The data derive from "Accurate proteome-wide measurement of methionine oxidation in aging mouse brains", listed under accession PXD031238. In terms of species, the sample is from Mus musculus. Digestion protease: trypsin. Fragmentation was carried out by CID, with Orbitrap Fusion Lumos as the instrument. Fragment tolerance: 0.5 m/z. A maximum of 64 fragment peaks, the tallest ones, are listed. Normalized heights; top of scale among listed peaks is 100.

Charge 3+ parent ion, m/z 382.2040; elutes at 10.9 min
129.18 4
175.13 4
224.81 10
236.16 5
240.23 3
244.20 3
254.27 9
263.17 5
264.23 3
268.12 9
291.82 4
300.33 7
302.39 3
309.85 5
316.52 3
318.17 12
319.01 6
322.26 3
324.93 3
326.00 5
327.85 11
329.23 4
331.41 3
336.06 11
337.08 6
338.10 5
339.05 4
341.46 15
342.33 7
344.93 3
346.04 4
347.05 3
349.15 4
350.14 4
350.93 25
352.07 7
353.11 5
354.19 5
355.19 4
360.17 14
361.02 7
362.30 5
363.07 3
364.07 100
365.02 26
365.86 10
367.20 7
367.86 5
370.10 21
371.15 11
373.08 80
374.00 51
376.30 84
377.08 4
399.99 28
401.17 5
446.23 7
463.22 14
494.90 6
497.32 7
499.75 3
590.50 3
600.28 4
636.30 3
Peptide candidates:
1. RPPPPHSSNR (confident, 99%)
Mods: none
Elemental formula: C48H77N19O14
Calculated mass: 1143.5897 Da
Error: +0.4 ppm
Share of listed intensity explained: 17%
Cleavages seen: 6 of 9
Species: Mus musculus
Explained peaks: a_1 129.18; y_1 175.13; b_4++ 224.81; b_2 254.27; y_3 376.30; y_4 463.22; y_5 600.28